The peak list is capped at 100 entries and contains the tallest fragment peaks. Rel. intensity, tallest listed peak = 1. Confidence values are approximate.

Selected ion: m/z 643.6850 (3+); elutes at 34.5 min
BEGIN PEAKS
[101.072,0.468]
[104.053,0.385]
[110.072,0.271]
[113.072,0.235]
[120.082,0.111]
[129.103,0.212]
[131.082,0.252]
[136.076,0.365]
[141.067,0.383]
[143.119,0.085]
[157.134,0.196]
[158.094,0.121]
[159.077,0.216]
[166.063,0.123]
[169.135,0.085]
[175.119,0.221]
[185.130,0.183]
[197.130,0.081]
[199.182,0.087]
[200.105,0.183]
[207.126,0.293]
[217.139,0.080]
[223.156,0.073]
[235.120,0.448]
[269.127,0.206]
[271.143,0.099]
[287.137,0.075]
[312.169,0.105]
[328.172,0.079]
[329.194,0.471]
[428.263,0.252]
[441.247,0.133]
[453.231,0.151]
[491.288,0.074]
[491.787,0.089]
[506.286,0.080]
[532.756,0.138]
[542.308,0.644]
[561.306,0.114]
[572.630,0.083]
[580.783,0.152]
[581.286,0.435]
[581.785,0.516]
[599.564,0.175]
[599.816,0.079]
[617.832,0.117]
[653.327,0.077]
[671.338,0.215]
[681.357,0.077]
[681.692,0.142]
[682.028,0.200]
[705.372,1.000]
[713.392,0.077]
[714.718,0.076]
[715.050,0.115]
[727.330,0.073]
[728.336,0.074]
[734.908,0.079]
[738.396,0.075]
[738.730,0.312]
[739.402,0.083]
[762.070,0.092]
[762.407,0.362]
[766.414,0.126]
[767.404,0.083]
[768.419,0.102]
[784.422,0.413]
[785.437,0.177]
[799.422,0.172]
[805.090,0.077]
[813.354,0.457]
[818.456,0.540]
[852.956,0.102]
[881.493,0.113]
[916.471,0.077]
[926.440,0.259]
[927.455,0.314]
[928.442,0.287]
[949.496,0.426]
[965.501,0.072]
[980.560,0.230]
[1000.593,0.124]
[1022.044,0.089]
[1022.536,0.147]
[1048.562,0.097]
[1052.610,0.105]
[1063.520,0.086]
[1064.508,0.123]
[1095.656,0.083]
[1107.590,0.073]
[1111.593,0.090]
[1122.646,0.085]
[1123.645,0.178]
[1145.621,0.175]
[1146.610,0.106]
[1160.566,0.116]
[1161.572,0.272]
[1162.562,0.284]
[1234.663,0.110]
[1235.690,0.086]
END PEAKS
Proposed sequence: ALAQATDLPVMLYNVPGR
ID confidence: almost certain, 99%
PTMs: none | Molecular formula: C86H141N23O25S | Theoretical neutral mass: 1928.0190 Da | Share of listed intensity explained: 36% | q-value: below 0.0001 | Protein: 4-hydroxy-tetrahydrodipicolinate synthase (dapA, A0A8S0X6H2) | Location: 125-142 | Taxon: Acididesulfobacillus acetoxydans | Stretches of unproven order: A1-L2, A3-D7, P16-G17
Annotation: {"y1 +R": 175.119, "y3 +PG": 329.194, "y4 +V": 428.263, "y5 +N": 542.308, "y6 +Y": 705.372, "y7 +L": 818.456, "y8 +M": 949.496, "y9 +V": 1048.562, "y10 +P": 1145.621, "b2 +AL": 185.130, "b7": 671.338, "b8 +L": 784.422, "b11 +PVM": 1111.593, "y1-NH3": 158.094, "y3-NH3": 312.169, "b7-H2O": 653.327, "b8-H2O": 766.414, "b8-NH3": 767.404, "a2": 157.134, "internal-AQA": 271.143, "internal-PVM": 328.172, "immonium Q": 101.072, "immonium M": 104.053, "immonium Y": 136.076}
Likely interfering peptide: GTQAAVLVDRFHIPHISTGDMFR, 4+, precursor 642.84. Ions: b2 159.077, b3 287.137, y3 453.231, y7 813.354, y8 926.440

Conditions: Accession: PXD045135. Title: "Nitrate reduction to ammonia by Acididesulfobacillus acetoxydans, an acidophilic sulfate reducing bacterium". The sample is from Acididesulfobacillus acetoxydans. The sample: strain: DSM 29876; material: cells; medium: anoxic basal medium with glycerol and yeast extract; time: mid-exponential phase; treatment: sulfate as electron acceptor (20 mM sulfate). Digestion protease: trypsin. Mass spectrometer Orbitrap Exploris 480, fragmentation HCD.